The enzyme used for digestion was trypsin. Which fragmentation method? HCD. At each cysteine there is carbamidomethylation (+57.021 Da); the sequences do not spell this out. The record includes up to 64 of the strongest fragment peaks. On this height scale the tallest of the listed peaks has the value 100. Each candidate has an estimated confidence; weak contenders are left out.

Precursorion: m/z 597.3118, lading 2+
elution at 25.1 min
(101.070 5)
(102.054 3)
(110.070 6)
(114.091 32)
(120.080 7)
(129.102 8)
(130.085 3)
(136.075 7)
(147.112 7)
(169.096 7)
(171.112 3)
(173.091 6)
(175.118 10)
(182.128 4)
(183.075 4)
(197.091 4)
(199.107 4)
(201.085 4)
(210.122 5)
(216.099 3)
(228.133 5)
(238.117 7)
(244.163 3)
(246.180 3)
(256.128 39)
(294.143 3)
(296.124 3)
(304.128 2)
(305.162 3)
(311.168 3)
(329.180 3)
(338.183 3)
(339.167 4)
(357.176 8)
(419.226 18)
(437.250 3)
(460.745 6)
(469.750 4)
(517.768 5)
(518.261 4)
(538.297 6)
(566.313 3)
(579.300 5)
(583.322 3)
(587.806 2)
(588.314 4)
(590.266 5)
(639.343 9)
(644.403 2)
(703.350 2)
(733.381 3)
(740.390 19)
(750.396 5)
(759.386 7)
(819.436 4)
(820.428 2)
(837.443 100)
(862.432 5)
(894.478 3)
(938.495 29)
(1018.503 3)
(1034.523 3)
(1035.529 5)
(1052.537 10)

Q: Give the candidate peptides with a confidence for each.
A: (+42.01)-VNTPTTTVYR
Estimated confidence: very strong
Could also be: -

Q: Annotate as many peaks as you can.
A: y7 = 837.443 | b2 = 256.128 | a1 = 114.091 | y8 = 938.495 | y6 = 740.390 | y7(2+) = 419.226 | y9 = 1052.537 | y1 = 175.118 | y5 = 639.343 | b3 = 357.176 | Y immonium = 136.075 | b2-18 = 238.117 | y8-18(2+) = 460.745 | y4 = 538.297 | a2 = 228.133 | y9-18(2+) = 517.768 | b3-18 = 339.167 | y8(2+) = 469.750 | y7-18 = 819.436 | internal-TP = 199.107 | y9-17(2+) = 518.261 | internal-TP-28 = 171.112 | internal-NT = 216.099 | a3 = 329.180 | y9-18 = 1034.523 | y5-18(2+) = 311.168 | y2 = 338.183 | y3 = 437.250

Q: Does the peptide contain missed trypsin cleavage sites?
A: It has none.